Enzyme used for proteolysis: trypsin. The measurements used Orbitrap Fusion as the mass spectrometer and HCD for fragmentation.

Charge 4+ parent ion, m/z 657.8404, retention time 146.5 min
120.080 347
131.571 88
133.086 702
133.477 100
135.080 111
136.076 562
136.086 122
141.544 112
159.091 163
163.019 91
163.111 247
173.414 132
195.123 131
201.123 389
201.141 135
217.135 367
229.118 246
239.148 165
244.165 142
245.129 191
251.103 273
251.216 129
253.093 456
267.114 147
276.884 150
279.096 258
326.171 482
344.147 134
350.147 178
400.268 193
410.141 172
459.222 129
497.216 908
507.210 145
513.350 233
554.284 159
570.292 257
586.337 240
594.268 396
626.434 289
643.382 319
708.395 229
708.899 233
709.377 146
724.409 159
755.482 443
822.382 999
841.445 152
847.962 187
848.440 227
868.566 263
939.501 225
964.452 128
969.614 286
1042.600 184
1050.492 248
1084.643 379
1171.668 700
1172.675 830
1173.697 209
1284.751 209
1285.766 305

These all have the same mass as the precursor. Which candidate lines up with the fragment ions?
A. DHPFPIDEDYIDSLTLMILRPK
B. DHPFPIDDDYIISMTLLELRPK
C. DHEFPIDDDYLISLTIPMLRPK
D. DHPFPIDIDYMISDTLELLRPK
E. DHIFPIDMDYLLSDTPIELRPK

D. Matched b and y fragment ions: 9 for A, 11 for B, 4 for C, 18 for D and 5 for E.

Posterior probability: 0.99
Peak identities:
ion	m/z
immonium F	120.08
immonium Y	136.08
int(IS)	201.12
int(PF-CO)	217.14
int(ID)	229.12
y2	244.17
int(PF)	245.13
int(DY-CO)	251.10
b2	253.09
int(DY)	279.10
int(PID)	326.17
int(DID)	344.15
b3	350.15
y3	400.27
int(DYM)	410.14
b8-H2O++	459.22
b4	497.22
int(DIDY)	507.21
y4	513.35
int(PIDID)	554.28
int(PFPID)	570.29
y10++	586.34
b5	594.27
y5	626.43
y12++	708.40
y12++ isotope	708.90
y6	755.48
b7	822.38
y7	868.57
y8	969.61
b9	1050.49
y9	1084.64
y10	1171.67
y10 isotope	1172.68
y11	1284.75